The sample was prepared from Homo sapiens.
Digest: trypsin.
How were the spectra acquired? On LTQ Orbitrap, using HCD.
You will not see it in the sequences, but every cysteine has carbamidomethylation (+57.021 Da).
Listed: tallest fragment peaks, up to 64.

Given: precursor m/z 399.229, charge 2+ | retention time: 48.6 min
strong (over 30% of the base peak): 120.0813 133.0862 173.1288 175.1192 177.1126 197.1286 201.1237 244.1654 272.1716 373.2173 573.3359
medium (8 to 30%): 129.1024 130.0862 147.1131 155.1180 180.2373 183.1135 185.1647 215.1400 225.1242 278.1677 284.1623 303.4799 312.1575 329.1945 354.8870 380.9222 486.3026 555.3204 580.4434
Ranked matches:
- [Gln->pyro-Glu]-QLSLTPR, firm, 99%
Intensity explained: 59% | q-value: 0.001 | Protein: Large ribosomal subunit protein mL39 (MRPL39, Q9NYK5) | Position in protein: 55-61 | Order not shown by the fragments: Q1-L2
Ions assigned: 173.1288 internal-LS-CO | 175.1192 y1 | 183.1135 internal-LS-H2O | 197.1286 a2 | 201.1237 internal-LS | 215.1400 internal-LT | 225.1242 b2 | 272.1716 y2 | 278.1677 y5-H2O++ | 284.1623 a3 | 312.1575 b3 | 373.2173 y3 | 486.3026 y4 | 555.3204 y5-H2O | 573.3359 y5